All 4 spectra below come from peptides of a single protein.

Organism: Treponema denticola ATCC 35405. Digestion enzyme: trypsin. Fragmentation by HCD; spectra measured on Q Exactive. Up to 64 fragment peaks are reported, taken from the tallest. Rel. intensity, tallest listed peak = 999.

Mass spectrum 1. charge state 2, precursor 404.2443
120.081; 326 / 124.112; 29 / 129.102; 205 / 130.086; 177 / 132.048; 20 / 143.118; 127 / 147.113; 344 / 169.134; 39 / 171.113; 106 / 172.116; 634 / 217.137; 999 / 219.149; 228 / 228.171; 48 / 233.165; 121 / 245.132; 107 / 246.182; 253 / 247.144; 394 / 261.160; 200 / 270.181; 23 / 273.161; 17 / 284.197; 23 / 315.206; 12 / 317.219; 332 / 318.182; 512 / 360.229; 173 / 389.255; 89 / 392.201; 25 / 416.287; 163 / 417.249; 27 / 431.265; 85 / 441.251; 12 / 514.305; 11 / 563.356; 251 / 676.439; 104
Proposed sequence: MLFVAVK, high, 99%
Fragment assignments: 147.113 y1, 246.182 y2, 317.219 y3, 416.287 y4, 563.356 y5, 676.439 y6, 245.132 b2, 392.201 b3, 129.102 y1-18, 130.086 y1-17, 228.171 y2-18, 217.137 a2, 143.118 VA-28 internal, 171.113 VA internal, 219.149 FV-28 internal, 233.165 LF-28 internal, 247.144 FV internal, 261.160 LF internal, 270.181 VAV internal, 318.182 FVA internal, 360.229 LFV internal, 417.249 FVAV internal, 431.265 LFVA internal, 120.081 imm F

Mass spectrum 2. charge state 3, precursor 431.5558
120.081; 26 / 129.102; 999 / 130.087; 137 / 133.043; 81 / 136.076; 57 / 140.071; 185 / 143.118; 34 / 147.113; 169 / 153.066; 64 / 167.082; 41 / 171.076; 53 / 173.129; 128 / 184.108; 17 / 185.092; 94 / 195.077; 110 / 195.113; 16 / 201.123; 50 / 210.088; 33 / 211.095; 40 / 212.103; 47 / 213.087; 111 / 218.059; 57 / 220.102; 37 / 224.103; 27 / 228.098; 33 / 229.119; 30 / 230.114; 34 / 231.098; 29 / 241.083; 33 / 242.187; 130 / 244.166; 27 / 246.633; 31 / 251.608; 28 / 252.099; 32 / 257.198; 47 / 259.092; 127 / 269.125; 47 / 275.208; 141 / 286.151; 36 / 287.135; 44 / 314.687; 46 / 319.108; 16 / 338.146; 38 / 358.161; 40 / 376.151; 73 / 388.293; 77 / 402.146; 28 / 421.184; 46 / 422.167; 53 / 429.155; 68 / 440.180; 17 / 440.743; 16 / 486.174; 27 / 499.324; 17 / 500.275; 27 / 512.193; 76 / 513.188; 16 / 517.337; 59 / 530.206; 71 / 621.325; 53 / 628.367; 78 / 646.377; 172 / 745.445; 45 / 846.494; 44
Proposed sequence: QTGC[+57.0215]TVEELKK, high, 99%
Fragment assignments: 147.113 y1, 275.208 y2, 388.293 y3, 517.337 y4, 646.377 y5, 745.445 y6, 846.494 y7, 230.114 b2, 287.135 b3, 129.102 y1-18, 130.087 y1-17, 257.198 y2-18, 499.324 y4-18, 628.367 y5-18, 314.687 y5-18^2, 212.103 b2-18, 213.087 b2-17, 269.125 b3-18, 429.155 b4-18, 530.206 b5-18, 319.108 TGC[+57.0215] internal, 358.161 VEE internal, 500.275 EELK internal, 133.043 imm C(cam)

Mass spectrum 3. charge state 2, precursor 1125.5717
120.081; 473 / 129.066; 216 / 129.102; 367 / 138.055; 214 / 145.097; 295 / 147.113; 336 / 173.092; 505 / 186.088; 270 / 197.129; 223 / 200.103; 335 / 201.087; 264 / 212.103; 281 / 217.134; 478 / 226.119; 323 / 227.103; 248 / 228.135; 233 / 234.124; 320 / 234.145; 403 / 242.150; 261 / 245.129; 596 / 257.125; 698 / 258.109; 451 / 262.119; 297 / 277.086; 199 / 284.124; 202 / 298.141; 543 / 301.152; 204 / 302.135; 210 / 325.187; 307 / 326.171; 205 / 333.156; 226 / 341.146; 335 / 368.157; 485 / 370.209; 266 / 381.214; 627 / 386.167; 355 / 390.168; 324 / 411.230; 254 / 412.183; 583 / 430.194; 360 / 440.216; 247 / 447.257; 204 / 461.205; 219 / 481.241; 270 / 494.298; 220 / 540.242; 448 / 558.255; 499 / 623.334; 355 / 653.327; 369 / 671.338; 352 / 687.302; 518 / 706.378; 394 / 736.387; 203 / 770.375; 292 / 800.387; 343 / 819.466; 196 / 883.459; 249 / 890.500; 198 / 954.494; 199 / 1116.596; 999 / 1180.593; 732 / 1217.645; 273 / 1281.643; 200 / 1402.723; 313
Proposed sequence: TAEGAQLLNATPEALM[+15.9949]EIFSK, high, 99%
Fragment assignments: 147.113 y1, 234.145 y2, 381.214 y3, 494.298 y4, 770.375 y6, 883.459 y7, 954.494 y8, 1180.593 y10, 1281.643 y11, 173.092 b2, 302.135 b3, 430.194 b5, 558.255 b6, 671.338 b7, 129.102 y1-18, 706.378 y6-64, 819.466 y7-64, 890.500 y8-64, 1116.596 y10-64, 1217.645 y11-64, 1402.723 y13-64, 284.124 b3-18, 341.146 b4-18, 412.183 b5-18, 540.242 b6-18, 653.327 b7-18, 145.097 a2, 257.125 GAQ internal, 258.109 AEG internal, 298.141 PEA internal, 370.209 GAQL internal, 386.167 EGAQ internal, 390.168 LM[+15.9949]E internal, 461.205 EALM[+15.9949] internal, 687.302 PEALM[+15.9949]E internal, 120.081 imm F

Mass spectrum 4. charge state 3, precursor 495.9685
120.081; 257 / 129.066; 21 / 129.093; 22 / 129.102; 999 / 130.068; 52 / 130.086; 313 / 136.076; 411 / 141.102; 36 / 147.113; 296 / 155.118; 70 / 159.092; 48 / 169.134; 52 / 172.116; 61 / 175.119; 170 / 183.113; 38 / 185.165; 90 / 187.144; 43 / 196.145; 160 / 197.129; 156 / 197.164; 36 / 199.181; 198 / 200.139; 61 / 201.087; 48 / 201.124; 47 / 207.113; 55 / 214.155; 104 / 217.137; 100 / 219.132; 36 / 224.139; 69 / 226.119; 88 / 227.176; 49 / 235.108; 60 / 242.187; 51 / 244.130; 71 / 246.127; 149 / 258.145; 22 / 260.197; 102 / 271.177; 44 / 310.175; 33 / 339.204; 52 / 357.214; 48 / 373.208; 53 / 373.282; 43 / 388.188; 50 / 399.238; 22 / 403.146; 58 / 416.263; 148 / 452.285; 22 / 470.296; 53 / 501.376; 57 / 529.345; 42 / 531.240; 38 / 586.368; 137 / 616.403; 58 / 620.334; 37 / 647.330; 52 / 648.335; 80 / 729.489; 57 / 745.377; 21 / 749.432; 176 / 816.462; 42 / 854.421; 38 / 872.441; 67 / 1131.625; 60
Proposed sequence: ILKSDAELDKLLK, high, 98%
Fragment assignments: 147.113 y1, 260.197 y2, 373.282 y3, 187.144 y3^2, 501.376 y4, 616.403 y5, 729.489 y6, 1131.625 y10, 227.176 b2, 129.102 y1-18, 130.086 y1-17, 242.187 y2-18, 169.134 b3-18^2, 199.181 a2, 357.214 LDK internal, 403.146 SDAE internal, 470.296 LDKL internal

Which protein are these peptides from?
peptidylprolyl isomerase (TDE_1658, Q73M52).

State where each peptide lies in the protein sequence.
QTGCTVEELKK (132-142), MLFVAVK (192-198), TAEGAQLLNATPEALMEIFSK (246-266), ILKSDAELDKLLK (345-357).

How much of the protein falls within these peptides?
The peptides cover 52 of the 358 residues, i.e. 15%.